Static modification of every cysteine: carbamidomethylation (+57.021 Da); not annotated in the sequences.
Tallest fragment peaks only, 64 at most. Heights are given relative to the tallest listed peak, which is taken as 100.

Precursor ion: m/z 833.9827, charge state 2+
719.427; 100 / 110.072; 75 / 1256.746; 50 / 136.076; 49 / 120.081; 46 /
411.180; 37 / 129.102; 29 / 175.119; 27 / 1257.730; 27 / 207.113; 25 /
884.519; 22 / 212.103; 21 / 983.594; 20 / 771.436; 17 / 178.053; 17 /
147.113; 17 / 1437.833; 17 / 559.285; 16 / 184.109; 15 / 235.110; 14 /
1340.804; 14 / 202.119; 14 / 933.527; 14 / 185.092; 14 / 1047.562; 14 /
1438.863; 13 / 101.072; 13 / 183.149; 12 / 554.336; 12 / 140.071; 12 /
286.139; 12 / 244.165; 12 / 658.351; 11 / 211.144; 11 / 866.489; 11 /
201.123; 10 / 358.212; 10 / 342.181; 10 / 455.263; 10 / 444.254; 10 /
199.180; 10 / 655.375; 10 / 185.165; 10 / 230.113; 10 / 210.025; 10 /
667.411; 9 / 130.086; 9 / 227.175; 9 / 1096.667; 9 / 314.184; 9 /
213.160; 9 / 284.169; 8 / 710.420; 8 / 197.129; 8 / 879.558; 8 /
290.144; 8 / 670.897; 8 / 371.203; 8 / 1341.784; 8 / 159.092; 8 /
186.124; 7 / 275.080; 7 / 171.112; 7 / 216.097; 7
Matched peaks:
m/z 147.113: y1
m/z 284.169: y2
m/z 371.203: y3
m/z 559.285: y5
m/z 658.351: y6
m/z 771.436: y7
m/z 884.519: y8
m/z 983.594: y9
m/z 1096.667: y10
m/z 1340.804: y12
m/z 670.897: y12(2+)
m/z 1437.833: y13
m/z 719.427: y13(2+)
m/z 230.113: b2
m/z 129.102: y1-18
m/z 130.086: y1-17
m/z 710.420: y13-18(2+)
m/z 212.103: b2-18
m/z 101.072: a1
m/z 202.119: a2
m/z 185.165: int LV-28
m/z 199.180: int LL-28
m/z 201.123: int VT
m/z 213.160: int LV
m/z 227.175: int LL
m/z 342.181: int PPF
m/z 358.212: int PFL
m/z 455.263: int PPFL
m/z 554.336: int PPFLV
m/z 110.072: H immonium
m/z 120.081: F immonium
Rank 1: QTPPFLVLLVTSSHK (confidence 0.99)
Modified residues: none | Explained intensity: 54% | Bonds covered: 11 of 14 | Protein's organism: Homo sapiens | Measured neutral mass: 1665.951 Da | Order taken from the database: Q1-T2, P4-F5, T11-S12

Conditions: Source species: Homo sapiens. Protease used: trypsin. Fragmentation type: HCD.